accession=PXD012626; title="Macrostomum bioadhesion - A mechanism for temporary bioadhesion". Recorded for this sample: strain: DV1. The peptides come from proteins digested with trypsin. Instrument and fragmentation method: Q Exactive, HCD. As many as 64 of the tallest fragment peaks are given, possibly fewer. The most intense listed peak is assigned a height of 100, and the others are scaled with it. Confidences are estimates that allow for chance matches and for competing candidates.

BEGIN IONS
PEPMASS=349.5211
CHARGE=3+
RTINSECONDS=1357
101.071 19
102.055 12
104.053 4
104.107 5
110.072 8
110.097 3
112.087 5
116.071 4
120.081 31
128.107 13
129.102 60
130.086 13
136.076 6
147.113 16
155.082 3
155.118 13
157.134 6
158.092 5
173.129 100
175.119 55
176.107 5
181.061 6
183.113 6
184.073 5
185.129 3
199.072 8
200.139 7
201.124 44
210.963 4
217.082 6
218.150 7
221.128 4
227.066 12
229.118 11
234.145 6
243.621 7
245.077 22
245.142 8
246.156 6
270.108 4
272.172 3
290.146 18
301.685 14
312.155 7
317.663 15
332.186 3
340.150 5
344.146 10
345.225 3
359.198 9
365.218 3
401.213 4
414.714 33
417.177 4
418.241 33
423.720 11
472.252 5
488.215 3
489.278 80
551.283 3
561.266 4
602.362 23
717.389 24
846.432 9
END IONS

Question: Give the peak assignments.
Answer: 102.055 [immonium E], 112.087 [immonium R-NH3], 157.134 [int IA-CO], 158.092 [y1-NH3], 173.129 [a2], 175.119 [y1], 183.113 [b2-H2O], 185.129 [int IA], 200.139 [int AK], 201.124 [b2], 217.082 [int ED-CO], 227.066 [int ED-H2O], 229.118 [int VE], 245.077 [int ED], 245.142 [y4(2+)], 290.146 [y2], 301.685 [y5(2+)], 312.155 [b3-H2O], 344.146 [int VED], 359.198 [y6(2+)], 401.213 [y3-NH3], 414.714 [y7-H2O(2+)], 418.241 [y3], 423.720 [y7(2+)], 472.252 [y4-NH3], 489.278 [y4], 602.362 [y5], 717.389 [y6], 846.432 [y7]

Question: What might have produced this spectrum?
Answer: TVEDIAKDR
Probability: 99%

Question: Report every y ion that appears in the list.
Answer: y1, y2, y3, y4, y5, y6 and y7.